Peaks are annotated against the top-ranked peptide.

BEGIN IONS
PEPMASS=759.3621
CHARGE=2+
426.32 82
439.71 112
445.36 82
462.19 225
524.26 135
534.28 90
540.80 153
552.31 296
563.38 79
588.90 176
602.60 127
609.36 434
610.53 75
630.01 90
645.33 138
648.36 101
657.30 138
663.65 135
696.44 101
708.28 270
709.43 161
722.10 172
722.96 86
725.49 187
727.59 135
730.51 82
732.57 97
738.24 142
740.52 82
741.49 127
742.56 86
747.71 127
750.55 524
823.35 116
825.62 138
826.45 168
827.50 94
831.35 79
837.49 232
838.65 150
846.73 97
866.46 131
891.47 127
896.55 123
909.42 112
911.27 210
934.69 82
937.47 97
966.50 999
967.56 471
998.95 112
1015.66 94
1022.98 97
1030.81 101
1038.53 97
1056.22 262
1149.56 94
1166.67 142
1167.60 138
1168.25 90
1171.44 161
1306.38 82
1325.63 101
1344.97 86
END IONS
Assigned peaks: {"462.19": "y4+", "524.26": "a5+", "534.28": "b5-H2O+", "552.31": "b5+", "609.36": "y5+", "610.53": "y5+ iso1", "657.30": "y11++", "708.28": "y6+", "709.43": "y6+ iso1", "750.55": "precursor-H2O++", "837.49": "y7+", "838.65": "y7+ iso1", "891.47": "b8-H2O+", "909.42": "b8+", "966.50": "y8+", "967.56": "y8+ iso1", "1038.53": "b9-H2O+", "1149.56": "y10-NH3+", "1166.67": "y10+", "1171.44": "b10+"}
Match: FGM[Oxidation]SLEEVFDLSK
How sure: 99%
Alternative assignments: none close
Calculated mass: 1516.7119 Da; Precursor error: -1.5 ppm; Order taken from the database: F1-G2, S4-L5, L11-K13

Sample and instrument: The study covers Bathymodiolus thermophilus and Bathymodiolus azoricus. Experimental condition: material: gill tissue. Protease for the digest: trypsin. Fragment m/z values are accurate only to about 0.5.